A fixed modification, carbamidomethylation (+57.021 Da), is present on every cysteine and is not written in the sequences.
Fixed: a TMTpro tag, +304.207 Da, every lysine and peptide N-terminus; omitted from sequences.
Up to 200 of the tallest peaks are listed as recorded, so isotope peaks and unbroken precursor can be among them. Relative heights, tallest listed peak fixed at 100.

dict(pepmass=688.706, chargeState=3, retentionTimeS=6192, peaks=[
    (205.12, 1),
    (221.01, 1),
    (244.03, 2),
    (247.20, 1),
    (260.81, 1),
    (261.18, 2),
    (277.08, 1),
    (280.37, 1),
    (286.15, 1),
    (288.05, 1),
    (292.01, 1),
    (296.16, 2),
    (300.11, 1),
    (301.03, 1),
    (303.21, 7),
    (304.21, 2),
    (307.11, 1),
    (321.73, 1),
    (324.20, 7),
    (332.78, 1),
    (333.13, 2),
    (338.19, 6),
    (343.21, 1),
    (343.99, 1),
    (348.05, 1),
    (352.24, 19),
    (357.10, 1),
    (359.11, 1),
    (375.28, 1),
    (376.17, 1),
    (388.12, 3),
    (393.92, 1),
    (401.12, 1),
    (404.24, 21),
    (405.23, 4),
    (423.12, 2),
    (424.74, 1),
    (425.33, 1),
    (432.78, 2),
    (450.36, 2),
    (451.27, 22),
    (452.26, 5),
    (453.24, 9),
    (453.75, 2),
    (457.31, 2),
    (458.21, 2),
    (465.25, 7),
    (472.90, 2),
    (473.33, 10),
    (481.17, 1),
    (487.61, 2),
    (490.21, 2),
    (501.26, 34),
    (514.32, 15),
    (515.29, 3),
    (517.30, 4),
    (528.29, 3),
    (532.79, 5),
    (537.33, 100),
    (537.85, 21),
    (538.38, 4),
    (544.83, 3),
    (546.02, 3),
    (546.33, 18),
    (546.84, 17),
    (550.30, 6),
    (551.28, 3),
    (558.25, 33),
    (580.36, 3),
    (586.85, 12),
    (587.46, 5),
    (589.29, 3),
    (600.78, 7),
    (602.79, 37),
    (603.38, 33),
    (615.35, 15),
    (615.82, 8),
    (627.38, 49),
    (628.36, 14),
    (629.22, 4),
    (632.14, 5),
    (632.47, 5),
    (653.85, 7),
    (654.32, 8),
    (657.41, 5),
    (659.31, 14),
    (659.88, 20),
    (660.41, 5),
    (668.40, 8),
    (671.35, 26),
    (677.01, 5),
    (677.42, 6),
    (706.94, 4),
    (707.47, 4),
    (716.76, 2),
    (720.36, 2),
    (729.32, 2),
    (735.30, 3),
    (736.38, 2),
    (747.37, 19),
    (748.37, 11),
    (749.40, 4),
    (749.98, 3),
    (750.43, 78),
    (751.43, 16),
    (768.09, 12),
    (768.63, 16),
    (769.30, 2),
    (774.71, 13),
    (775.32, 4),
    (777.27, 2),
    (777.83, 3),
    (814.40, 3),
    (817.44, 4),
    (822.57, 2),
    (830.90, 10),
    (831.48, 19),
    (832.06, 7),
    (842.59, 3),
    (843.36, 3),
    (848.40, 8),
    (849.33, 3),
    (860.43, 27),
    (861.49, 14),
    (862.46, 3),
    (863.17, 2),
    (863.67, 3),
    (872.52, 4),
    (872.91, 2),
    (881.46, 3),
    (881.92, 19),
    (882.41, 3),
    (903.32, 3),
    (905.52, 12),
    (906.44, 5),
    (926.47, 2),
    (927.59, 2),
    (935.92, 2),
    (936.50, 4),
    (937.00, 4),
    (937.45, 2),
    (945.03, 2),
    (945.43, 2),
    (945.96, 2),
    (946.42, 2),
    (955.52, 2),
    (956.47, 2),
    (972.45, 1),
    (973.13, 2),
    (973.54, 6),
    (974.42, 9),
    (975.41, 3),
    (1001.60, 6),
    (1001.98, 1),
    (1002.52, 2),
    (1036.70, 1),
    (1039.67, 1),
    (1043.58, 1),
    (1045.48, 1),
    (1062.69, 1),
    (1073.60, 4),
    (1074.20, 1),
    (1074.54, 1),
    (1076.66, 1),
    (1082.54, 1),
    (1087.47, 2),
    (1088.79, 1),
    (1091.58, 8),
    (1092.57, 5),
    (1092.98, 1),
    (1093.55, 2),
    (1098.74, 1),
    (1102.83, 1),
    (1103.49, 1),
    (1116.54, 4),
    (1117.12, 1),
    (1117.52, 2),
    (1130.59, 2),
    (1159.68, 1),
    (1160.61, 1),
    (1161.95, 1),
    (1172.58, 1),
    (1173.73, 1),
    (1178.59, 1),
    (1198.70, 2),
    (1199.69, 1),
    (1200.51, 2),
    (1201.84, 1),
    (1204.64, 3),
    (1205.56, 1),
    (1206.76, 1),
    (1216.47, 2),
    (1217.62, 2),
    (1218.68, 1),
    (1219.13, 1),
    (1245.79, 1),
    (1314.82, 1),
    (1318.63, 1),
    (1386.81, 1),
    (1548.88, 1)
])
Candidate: GQSTGLGWLLDDLTQR (high)
Molecular formula: C84[13C]7H147N23[15N]2O29
Share of listed intensity explained: 34%
Cleavages seen: 9 of 15
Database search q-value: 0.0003
Order taken from the database: G1-L6, Q15-R16
Labelled peaks: 303.21 y2; 404.24 y3; 405.23 y3 M+1; 453.24 b7^2; 473.33 b2-NH3; 517.30 y4; 537.33 b8-H2O^2; 546.33 b8^2; 580.36 y9^2; 602.79 b9^2; 615.35 y5-NH3; 632.47 y5; 659.88 b10^2; 747.37 y6; 748.37 y6 M+1; 774.71 b12^2; 830.90 b13^2; 848.40 b6; 849.33 b6 M+1; 860.43 y7; 861.49 y7 M+1; 881.92 b14^2; 905.52 b7; 906.44 b7 M+1; 973.54 y8; 1091.58 b8; 1092.57 b8 M+1; 1204.64 b9; 1205.56 b9 M+1

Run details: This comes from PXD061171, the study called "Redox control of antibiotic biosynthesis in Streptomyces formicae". The biological source of the sample is Streptomyces formicae. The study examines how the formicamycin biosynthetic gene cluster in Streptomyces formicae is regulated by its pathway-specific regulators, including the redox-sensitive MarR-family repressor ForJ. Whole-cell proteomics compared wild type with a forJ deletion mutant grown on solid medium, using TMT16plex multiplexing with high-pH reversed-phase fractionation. Experimental condition: material: whole-cell biomass; medium: SFM agar; time: 5 days growth. The sample was digested using trypsin. Fragmentation was carried out by CID, with Orbitrap Eclipse as the instrument. Low-resolution MS/MS; allow 0.5 m/z on fragment masses.